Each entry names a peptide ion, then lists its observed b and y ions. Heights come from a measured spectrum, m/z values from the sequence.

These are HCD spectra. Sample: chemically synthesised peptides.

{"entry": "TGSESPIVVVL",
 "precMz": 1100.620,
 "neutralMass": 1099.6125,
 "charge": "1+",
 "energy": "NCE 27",
 "masses": [231.170,246.108,375.151,462.183,559.236,639.444,672.320,771.388,870.457,969.525],
 "heights": [20,10,30,150,110,200,410,949,999,420],
 "ion": ["y2","b3","b4","b5","b6","y6","b7","b8","b9","b10"]}

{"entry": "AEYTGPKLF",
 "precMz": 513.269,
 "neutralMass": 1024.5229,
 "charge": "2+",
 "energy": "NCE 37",
 "masses": [166.086,201.087,279.170,364.150,407.265,465.198,504.318,522.219,561.340,662.387,747.367,825.451,860.451,954.493],
 "heights": [340,999,100,60,140,30,430,20,609,589,20,450,40,30],
 "ion": ["y1","b2","y2","b3","y3","b4","y4","b5","y5","y6","b7","y7","b8","y8"]}

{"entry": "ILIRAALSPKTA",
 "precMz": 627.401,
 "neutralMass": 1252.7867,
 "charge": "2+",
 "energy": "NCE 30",
 "masses": [191.103,319.198,416.250,419.779,468.305,496.361,503.282,514.317,532.353,582.877,638.435,751.519,838.551,1027.626,1063.699],
 "heights": [120,40,260,30,50,30,80,20,50,639,60,280,999,20,150],
 "ion": ["y2","y3","y4","b8²⁺","b9²⁺","b4","y5","y10²⁺","b10²⁺","b11²⁺","b6","b7","b8","y10","b10"]}

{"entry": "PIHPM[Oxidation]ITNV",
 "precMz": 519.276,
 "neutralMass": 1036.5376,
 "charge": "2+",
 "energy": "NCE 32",
 "masses": [118.086,211.144,232.129,296.649,333.177,348.203,353.191,403.715,445.256,460.737,592.291,593.296,690.349,705.375,806.423,920.466],
 "heights": [579,80,430,509,80,999,300,310,50,90,829,190,30,529,509,649],
 "ion": ["y1","b2","y2","b5²⁺","y3","b3","b6²⁺","b7²⁺","b4","b8²⁺","b5","y5","y6","b6","b7","b8"]}

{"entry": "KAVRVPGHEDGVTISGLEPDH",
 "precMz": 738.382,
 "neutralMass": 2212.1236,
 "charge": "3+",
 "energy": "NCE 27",
 "masses": [156.077,271.104,368.156,423.259,487.780,497.199,545.294,554.377,573.804,623.339,667.305,673.862,730.404,754.337,773.920,802.431,845.510,858.973,867.421,923.495,968.468,1029.534,1124.558,1239.585],
 "heights": [721,55,999,222,333,111,444,111,444,833,278,389,333,500,222,166,111,166,222,500,444,166,111,111],
 "ion": ["y1","y2","y3","b8²⁺","b9²⁺","y4","b10²⁺","b5","b11²⁺","b12²⁺","y6","b13²⁺","b14²⁺","y7","b15²⁺","b16²⁺","b8","b17²⁺","y8","b18²⁺","y9","b20²⁺","y11","y12"]}

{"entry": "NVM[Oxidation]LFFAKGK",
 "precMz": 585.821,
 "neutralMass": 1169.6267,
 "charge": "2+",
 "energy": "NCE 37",
 "masses": [147.113,204.134,214.119,332.229,349.205,361.154,403.266,405.747,474.238,479.265,484.257,528.799,550.335,621.307,697.403,810.487,957.523,967.507],
 "heights": [260,919,859,869,30,869,719,30,160,280,50,30,899,40,999,709,430,30],
 "ion": ["y1","y2","b2","y3","y6²⁺","b3","y4","y7²⁺","b4","y8²⁺","b8²⁺","y9²⁺","y5","b5","y6","y7","y8","b8"]}

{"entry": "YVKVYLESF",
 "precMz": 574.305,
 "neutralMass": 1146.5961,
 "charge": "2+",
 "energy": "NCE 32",
 "masses": [166.086,253.118,263.139,382.161,391.234,490.302,653.366,658.308,766.450,885.472,895.492,982.524,984.540],
 "heights": [999,829,180,20,100,170,110,10,100,130,80,30,20],
 "ion": ["y1","y2","b2","y3","b3","b4","b5","y5","b6","y7","b7","b8","y8"]}

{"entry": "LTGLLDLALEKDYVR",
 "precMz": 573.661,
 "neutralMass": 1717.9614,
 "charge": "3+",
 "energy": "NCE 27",
 "masses": [175.119,215.139,272.160,385.245,437.251,497.272,552.278,553.814,611.327,667.869,680.373,724.411,752.922,803.446,809.415,922.499,993.536,1106.620,1221.647],
 "heights": [20,200,40,30,30,20,20,70,130,280,30,70,999,470,80,50,60,10,20],
 "ion": ["y1","b2","b3","b4","y3","y8²⁺","y4","y9²⁺","y10²⁺","y11²⁺","y5","y12²⁺","y13²⁺","y14²⁺","y6","y7","y8","y9","y10"]}

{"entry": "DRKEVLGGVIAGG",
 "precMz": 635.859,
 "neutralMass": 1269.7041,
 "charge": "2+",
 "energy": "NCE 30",
 "masses": [133.061,204.098,272.135,317.182,371.216,400.230,428.238,477.772,529.273,530.293,534.314,569.833,578.346,598.343,628.341,643.377,741.425,798.447,855.468,954.537,1067.621,1138.658],
 "heights": [90,280,30,150,30,40,110,999,60,30,649,310,50,90,130,20,210,70,120,519,230,20],
 "ion": ["y2","y3","b2","y4","b6²⁺","b3","b8²⁺","b9²⁺","b4","y7","b10²⁺","b11²⁺","y12²⁺","b12²⁺","b5","y8","b6","b7","b8","b9","b10","b11"]}

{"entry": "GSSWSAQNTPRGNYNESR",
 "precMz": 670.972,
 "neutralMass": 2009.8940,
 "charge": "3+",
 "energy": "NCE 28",
 "masses": [145.061,262.151,546.763,597.286,654.308,718.337,753.856,797.372,890.411,933.927],
 "heights": [20,40,70,50,110,180,370,999,180,80],
 "ion": ["b2","y2","y9²⁺","y10²⁺","y11²⁺","y12²⁺","y13²⁺","y14²⁺","y15²⁺","y16²⁺"]}

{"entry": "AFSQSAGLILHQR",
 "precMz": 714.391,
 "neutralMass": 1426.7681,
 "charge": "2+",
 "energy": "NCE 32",
 "masses": [175.119,219.113,303.178,306.145,418.759,434.203,440.236,454.277,497.793,521.235,553.320,561.823,592.273,605.339,649.294,666.405,678.873,762.378,779.489,836.510,875.462,907.547,988.546,994.579,1122.638,1125.605,1209.670,1253.664],
 "heights": [220,400,240,100,30,30,470,30,80,50,679,60,20,290,20,470,70,50,170,929,20,609,10,999,170,30,330,20],
 "ion": ["y1","b2","y2","b3","y7²⁺","b4","y3","y8²⁺","y9²⁺","b5","y4","y10²⁺","b6","y11²⁺","b7","y5","y12²⁺","b8","y6","y7","b9","y8","b10","y9","y10","b11","y11","b12"]}

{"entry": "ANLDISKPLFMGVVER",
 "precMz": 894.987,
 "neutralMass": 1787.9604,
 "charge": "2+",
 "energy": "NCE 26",
 "masses": [175.119,186.087,299.171,403.230,414.198,527.282,559.320,588.334,614.314,631.850,644.342,688.392,690.360,742.409,743.410,745.905,802.447,837.429,859.469,1047.566,1175.661,1262.693,1375.777,1490.804],
 "heights": [40,110,50,10,340,170,50,10,110,10,60,110,50,60,20,80,70,40,20,999,100,280,50,30],
 "ion": ["y1","b2","b3","y3","b4","b5","y5","y10²⁺","b6","y11²⁺","b12²⁺","y12²⁺","y6","b7","b14²⁺","y13²⁺","y14²⁺","y7","y15²⁺","y9","y10","y11","y12","y13"]}

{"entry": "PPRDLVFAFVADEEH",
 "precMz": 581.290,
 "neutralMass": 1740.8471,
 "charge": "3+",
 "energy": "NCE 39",
 "masses": [156.077,233.624,285.119,290.166,339.700,351.214,413.235,414.162,448.753,466.241,529.189,579.325,600.226,678.393,699.294,825.462,846.363,896.499,917.400,1043.567],
 "heights": [999,210,210,130,160,50,120,130,90,140,160,240,380,430,140,210,50,250,20,80],
 "ion": ["y1","b4²⁺","y2","b5²⁺","b6²⁺","b3","b7²⁺","y3","b8²⁺","b4","y4","b5","y5","b6","y6","b7","y7","b8","y8","b9"]}